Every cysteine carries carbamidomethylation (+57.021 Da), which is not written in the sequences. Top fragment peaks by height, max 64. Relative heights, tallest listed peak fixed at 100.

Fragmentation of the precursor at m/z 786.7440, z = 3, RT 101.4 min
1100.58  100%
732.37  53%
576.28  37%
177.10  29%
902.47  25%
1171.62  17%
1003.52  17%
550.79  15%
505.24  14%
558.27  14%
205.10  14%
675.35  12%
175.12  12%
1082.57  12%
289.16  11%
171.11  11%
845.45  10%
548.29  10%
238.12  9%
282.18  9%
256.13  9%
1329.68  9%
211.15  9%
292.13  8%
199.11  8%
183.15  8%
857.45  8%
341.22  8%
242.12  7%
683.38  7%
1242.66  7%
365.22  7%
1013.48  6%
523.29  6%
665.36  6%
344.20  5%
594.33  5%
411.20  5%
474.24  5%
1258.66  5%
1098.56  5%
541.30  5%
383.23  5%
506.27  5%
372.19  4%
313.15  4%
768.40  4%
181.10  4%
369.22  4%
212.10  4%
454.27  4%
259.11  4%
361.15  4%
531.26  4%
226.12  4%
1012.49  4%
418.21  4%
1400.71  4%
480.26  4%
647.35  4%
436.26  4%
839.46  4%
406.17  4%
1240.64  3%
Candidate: GFSGGGLPVATASAAPTGLGIASENR
Est. probability: 90%
Calculated mass: 2357.1975 Da; Mass error: +5.4 ppm; Share of listed intensity explained: 29%; Bonds covered: 8 of 25; Measured neutral mass: 2357.210 Da; Order taken from the database: G1-F2, G6-L7, P8-A22
Ion assignments:
1100.58  100% (?)
732.37  53% (?)
576.28  37% (b7)
177.10  29% (a2)
902.47  25% (?)
1171.62  17% (?)
1003.52  17% (?)
550.79  15% (?)
505.24  14% (y4)
558.27  14% (b7-H2O)
205.10  14% (b2)
675.35  12% (?)
175.12  12% (y1)
1082.57  12% (?)
289.16  11% (y2)
171.11  11% (?)
845.45  10% (?)
548.29  10% (a7)
238.12  9% (int(PTG-H2O))
282.18  9% (?)
256.13  9% (int(PTG))
1329.68  9% (?)
211.15  9% (?)
292.13  8% (b3)
199.11  8% (?)
183.15  8% (?)
857.45  8% (?)
341.22  8% (int(GLGI))
242.12  7% (?)
683.38  7% (?)
1242.66  7% (?)
365.22  7% (?)
1013.48  6% (?)
523.29  6% (?)
665.36  6% (?)
344.20  5% (?)
594.33  5% (?)
411.20  5% (?)
474.24  5% (?)
1258.66  5% (?)
1098.56  5% (?)
541.30  5% (?)
383.23  5% (?)
506.27  5% (?)
372.19  4% (?)
313.15  4% (?)
768.40  4% (?)
181.10  4% (?)
369.22  4% (int(PVAT))
212.10  4% (?)
454.27  4% (?)
259.11  4% (int(SGGG))
361.15  4% (?)
531.26  4% (?)
226.12  4% (?)
1012.49  4% (?)
418.21  4% (y3)
1400.71  4% (?)
480.26  4% (?)
647.35  4% (?)
436.26  4% (?)
839.46  4% (?)
406.17  4% (b5)
1240.64  3% (?)

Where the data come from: The sample originates from Bombyx mori. Conditions of this sample: material: whole animal; time: egg, freshly laid (white); stage: egg. Protease for the digest: trypsin. Run on Orbitrap Exploris 480, fragmented with HCD.